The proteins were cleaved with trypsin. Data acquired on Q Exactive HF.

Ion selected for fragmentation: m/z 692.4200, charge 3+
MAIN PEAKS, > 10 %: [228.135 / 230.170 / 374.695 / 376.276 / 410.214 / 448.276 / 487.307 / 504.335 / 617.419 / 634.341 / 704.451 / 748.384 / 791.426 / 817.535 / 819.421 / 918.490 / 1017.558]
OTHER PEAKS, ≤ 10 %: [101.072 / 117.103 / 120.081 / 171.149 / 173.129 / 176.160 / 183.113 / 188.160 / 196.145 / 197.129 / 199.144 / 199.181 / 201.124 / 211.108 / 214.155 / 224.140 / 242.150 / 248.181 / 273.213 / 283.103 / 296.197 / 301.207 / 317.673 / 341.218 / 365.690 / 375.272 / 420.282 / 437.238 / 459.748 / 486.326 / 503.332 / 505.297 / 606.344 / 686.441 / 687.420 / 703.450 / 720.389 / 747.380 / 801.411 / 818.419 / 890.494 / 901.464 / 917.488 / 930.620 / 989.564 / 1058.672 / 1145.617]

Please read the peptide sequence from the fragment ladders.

The neutral mass calculated from the precursor m/z 692.4200 and charge 3+ is 2074.238 Da.

Series: y; read from: C-terminus; start: water plus a proton (19.018):
y1 376.276: +357.258 = K(+229.16)
y2 504.335: +128.059 = Q
y3 617.419: +113.084 = L/I
y4 704.451: +87.032 = S
y5 817.535: +113.084 = L/I
y6 930.620: +113.085 = L/I
y7 1058.672: +128.052 = Q
Subtracting the last y ion from MH+: 1016.57 = a gap that this step does not resolve

Series: b; read from: N-terminus; start: a proton (1.007):
b1 301.207: +300.200 = A with the terminal +229.16
b2 448.276: +147.069 = F
b3 505.297: +57.021 = G
b4 634.341: +129.044 = E
b5 748.384: +114.043 = N
b6 819.421: +71.037 = A
b7 918.490: +99.069 = V
b8 1017.558: +99.068 = V
b9 1145.617: +128.059 = Q

Matched peptide: [+229.1629]-AFGENAVVQLISLQK[+229.1629]. Calculated mass: 2074.219 Da. Note that the steps do not separate L from I.

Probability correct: 90%
Peak annotations: Imm-Q (101.072) | Imm-F (120.081) | internal VV-CO (171.149) | internal IS-CO (173.129) | internal IS-H2O (183.113) | internal VV (199.144) | internal IS (201.124) | internal QL-CO (214.155) | internal VQ (228.135) | intact tag (230.170) | internal QL (242.150) | a1 (273.213) | b1 (301.207) | internal VQL (341.218) | y1 (376.276) | a2 (420.282) | b2 (448.276) | y2-H2O (486.326) | y2-NH3 (487.307) | y2 (504.335) | b3 (505.297) | a4 (606.344) | y3 (617.419) | b4 (634.341) | y4-H2O (686.441) | y4-NH3 (687.420) | y4 (704.451) | a5 (720.389) | b5 (748.384) | a6 (791.426) | b6-H2O (801.411) | y5 (817.535) | b6 (819.421) | a7 (890.494) | b7-NH3 (901.464) | b7 (918.490) | y6 (930.620) | a8 (989.564) | b8 (1017.558) | y7 (1058.672) | b9 (1145.617)